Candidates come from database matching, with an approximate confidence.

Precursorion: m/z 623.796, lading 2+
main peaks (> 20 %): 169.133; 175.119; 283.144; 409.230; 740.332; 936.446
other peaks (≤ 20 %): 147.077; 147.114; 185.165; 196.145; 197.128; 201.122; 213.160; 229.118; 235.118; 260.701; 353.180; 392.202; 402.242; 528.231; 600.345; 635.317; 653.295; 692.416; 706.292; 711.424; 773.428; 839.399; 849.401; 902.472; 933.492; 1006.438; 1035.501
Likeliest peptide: FYPVSEDPHR (confidence 0.99)
Modified residues: none | Formula: C57H79N15O17 | Calculated mass: 1245.5778 Da | Explained intensity: 75% | Protein's organism: Homo sapiens | Stretches of unproven order: F1-Y2, E6-D7, P8-H9
Labelled peaks:
175.119 y_1+ +R
409.230 y_3+ +PH
653.295 y_5+ +ED
740.332 y_6+ +S
839.399 y_7+ +V
936.446 y_8+ +P
392.202 y_3-NH3+
283.144 a_2+
169.133 int PV-CO
197.128 int PV
235.118 int PH
528.231 int PVSED

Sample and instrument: Sampled organism(s): Homo sapiens. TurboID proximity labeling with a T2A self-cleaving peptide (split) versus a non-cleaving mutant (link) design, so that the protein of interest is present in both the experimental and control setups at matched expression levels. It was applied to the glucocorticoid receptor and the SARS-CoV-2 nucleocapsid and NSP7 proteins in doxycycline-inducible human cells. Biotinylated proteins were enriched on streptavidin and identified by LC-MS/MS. Sample conditions: material: cells; extract: streptavidin pull-down of biotinylated proteins. Protease for the digest: trypsin. Which instrument? Q Exactive HF. The peak lists were processed by MaxQuant, which moves fragments of known charge to their 1+ m/z.